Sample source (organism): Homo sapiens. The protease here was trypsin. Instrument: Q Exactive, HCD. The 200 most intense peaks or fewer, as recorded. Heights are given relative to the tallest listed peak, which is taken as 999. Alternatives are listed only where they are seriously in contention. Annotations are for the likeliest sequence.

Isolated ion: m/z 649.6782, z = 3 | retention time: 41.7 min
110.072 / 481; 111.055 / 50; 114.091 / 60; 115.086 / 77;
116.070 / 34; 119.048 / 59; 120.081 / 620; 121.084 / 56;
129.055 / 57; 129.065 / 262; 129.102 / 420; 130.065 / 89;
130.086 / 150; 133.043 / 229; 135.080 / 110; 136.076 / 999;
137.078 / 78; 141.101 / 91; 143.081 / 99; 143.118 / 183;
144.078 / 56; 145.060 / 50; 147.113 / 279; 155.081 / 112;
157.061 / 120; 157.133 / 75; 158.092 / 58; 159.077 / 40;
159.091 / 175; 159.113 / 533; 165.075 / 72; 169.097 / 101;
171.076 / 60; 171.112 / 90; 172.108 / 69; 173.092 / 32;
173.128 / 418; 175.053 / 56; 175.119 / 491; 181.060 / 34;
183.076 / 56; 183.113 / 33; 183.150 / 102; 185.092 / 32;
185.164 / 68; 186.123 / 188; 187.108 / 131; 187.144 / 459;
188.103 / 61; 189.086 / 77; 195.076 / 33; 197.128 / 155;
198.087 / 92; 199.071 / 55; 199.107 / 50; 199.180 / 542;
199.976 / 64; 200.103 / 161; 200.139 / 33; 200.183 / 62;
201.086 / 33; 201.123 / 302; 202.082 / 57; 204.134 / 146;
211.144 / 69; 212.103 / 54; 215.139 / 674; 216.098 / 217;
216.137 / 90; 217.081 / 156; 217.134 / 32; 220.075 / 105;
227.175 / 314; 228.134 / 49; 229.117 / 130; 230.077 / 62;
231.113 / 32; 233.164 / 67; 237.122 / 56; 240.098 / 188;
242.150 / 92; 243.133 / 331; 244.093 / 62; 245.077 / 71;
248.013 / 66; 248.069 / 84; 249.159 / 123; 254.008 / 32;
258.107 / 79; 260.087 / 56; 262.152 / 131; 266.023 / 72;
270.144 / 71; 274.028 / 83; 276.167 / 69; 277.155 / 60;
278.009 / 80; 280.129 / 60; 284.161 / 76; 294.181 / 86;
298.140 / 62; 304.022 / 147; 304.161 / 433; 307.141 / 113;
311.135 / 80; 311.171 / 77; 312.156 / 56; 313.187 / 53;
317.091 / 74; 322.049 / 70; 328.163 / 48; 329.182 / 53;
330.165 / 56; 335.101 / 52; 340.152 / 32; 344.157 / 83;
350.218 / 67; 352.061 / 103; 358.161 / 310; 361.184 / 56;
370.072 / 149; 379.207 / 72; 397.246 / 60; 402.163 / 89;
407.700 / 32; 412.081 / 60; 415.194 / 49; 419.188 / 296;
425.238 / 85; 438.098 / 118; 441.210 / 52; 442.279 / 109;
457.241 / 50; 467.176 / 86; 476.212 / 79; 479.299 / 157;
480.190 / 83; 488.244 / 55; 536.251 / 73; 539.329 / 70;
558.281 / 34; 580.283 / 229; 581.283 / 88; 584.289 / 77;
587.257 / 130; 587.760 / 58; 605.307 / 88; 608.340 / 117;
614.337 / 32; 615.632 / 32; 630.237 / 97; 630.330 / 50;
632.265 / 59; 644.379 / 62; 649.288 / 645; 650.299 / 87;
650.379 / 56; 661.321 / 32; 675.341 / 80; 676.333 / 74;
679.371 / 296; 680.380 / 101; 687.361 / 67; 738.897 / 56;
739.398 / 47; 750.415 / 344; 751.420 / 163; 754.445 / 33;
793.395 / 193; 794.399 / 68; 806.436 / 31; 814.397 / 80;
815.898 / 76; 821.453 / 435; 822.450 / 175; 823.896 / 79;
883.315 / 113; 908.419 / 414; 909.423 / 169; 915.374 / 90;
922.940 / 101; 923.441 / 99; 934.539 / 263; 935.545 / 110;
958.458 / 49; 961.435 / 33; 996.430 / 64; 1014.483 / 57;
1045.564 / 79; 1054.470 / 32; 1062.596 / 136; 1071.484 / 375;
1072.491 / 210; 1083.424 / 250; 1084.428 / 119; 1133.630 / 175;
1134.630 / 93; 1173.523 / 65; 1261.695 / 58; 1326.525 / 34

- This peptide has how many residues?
  It contains 17 residues.

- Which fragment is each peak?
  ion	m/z
y(1) +K	147.113
y(2) +F	294.181
y(3) +K[Carbamidomethyl]	479.299
y(4) +E	608.340
y(5) +A	679.371
y(6) +A	750.415
y(7) +A	821.453
y(8) +L	934.539
y(9) +Q	1062.596
y(10) +A	1133.630
y(11) +Q	1261.695
y(13)++ +SQ	738.897
b(2) +IE	243.133
b(3) +D	358.161
b(5) +LS	558.281
b(7) +QQ	814.397
y(1)-H2O	129.102
y(1)-NH3	130.086
y(2)-NH3	277.155
y(9)-NH3	1045.564
b(3)-H2O	340.152
a(2)	215.139
a(3)	330.165
internal LSQ-H2O	311.171
internal AQL	313.187
internal QQA	328.163
internal LSQ	329.182
internal SQQ	344.157
internal SQQA	415.194
internal LSQQ	457.241
immonium F	120.081
immonium F isotope	121.084
y(5) isotope	680.380
y(13)++ isotope	739.398
y(6) isotope	751.420
y(7) isotope	822.450
y(8) isotope	935.545
y(10) isotope	1134.630

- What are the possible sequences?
  IEDLSQQAQLAAAEK[Carbamidomethyl]FK
Assignment confidence: fairly confident
Other candidates: n/a

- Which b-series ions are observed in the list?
  b2, b3, b5 and b7.

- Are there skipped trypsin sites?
  No site was missed.

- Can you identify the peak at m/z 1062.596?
  The peak at m/z 1062.596 is assigned to y(9), which represents the last 9 residues (QLAAAEKFK), charge 1+.

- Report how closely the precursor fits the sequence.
  The calculated m/z equals 649.6776; accordingly, the error equals +1.0 ppm.